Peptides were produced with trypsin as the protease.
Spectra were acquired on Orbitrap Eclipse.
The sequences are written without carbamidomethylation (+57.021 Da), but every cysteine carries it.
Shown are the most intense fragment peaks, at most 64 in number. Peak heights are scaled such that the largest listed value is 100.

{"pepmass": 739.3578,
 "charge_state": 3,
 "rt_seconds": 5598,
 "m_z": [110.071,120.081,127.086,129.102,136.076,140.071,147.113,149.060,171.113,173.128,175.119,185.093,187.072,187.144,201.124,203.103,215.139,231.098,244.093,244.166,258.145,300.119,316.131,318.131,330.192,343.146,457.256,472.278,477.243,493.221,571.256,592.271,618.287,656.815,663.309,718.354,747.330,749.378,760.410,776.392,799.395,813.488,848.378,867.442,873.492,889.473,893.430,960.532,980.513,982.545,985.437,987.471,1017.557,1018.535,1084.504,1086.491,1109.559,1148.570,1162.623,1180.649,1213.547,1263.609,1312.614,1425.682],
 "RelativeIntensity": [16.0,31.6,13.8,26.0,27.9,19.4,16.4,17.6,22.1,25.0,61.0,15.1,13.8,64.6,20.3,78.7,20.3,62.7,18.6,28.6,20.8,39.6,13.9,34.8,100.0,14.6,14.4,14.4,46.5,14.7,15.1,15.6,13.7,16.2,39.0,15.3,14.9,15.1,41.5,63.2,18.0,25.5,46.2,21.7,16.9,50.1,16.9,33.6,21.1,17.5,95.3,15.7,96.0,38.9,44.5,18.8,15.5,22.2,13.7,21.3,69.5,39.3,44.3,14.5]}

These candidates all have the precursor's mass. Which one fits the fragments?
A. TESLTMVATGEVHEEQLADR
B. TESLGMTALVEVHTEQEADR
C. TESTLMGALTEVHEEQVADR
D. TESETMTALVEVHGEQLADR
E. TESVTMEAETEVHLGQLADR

TESLGMTALVEVHTEQEADR (B).

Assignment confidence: 99%
Ions assigned:
ion	m/z
immonium H	110.071
y1	175.119
a2	203.103
b2	231.098
SLG internal	258.145
b3-H2O	300.119
b3	318.131
y8^2	493.221
y5	618.287
y11^2	656.815
y6	747.330
y14^2	799.395
y7	848.378
y16^2	893.430
y8	985.437
y9	1084.504
y10	1213.547
y11	1312.614
Apparently also in the isolation window: TLDMGAILADTSNR (2+), giving b2 215.139, y4 477.243, y5 592.271, y6 663.309, y7 776.392, y8 889.473, y11 1148.570, y12 1263.609